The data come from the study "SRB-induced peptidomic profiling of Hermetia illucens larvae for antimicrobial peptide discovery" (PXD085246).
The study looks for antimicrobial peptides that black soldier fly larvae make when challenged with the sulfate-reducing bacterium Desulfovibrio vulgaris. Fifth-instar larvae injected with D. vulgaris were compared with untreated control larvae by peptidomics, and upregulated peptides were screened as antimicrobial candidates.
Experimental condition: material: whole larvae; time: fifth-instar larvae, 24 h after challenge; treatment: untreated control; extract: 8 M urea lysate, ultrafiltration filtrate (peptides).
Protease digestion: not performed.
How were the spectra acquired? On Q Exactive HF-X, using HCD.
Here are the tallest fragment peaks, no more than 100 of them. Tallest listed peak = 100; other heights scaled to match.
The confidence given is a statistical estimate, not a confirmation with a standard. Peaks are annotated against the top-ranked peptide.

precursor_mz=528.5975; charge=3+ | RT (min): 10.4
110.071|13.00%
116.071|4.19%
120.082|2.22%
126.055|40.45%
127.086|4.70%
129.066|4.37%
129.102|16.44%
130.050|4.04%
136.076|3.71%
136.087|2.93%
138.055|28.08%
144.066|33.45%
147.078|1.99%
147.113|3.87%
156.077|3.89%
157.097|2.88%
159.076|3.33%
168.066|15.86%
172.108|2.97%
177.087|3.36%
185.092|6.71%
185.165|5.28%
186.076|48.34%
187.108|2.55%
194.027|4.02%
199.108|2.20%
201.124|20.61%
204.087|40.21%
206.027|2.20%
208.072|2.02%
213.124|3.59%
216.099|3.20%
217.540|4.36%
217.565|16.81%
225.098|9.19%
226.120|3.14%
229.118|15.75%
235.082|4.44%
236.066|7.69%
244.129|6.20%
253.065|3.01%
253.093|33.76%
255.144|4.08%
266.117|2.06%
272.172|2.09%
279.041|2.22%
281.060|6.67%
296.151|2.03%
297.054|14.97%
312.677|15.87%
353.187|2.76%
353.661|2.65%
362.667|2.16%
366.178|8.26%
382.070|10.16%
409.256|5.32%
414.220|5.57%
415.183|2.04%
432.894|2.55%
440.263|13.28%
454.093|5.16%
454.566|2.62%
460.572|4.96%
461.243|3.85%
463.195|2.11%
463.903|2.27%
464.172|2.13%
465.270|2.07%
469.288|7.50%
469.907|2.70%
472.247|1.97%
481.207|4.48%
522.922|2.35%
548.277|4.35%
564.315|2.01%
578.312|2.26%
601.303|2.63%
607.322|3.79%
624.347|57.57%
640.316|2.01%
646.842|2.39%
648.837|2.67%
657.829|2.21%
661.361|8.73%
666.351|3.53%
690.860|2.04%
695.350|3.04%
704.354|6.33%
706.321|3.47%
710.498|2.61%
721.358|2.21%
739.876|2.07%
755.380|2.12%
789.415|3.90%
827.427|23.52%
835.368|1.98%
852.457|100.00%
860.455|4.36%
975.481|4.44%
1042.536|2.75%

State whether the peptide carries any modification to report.
Nope.

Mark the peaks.
177.087 = y2, 548.277 = y5, 661.361 = y6, 789.415 = y7, 860.455 = y8, 975.481 = y9, 666.351 = y12^2, 253.093 = b2, 366.178 = b3, 481.207 = b4, 362.667 = b6^2, 640.316 = b11^2, 704.354 = b12^2, 739.876 = b13^2, 159.076 = y2-H2O, 601.303 = y11-NH3^2, 657.829 = y12-NH3^2, 235.082 = b2-H2O, 463.195 = b4-H2O, 296.151 = b5-H2O^2, 706.321 = b6-H2O, 353.661 = b6-H2O^2, 695.350 = b12-H2O^2, 225.098 = a2, 522.922 = prec-NH3^3, 110.071 = imm H

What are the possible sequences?
DHIDKDAQIRSQAS, 0.99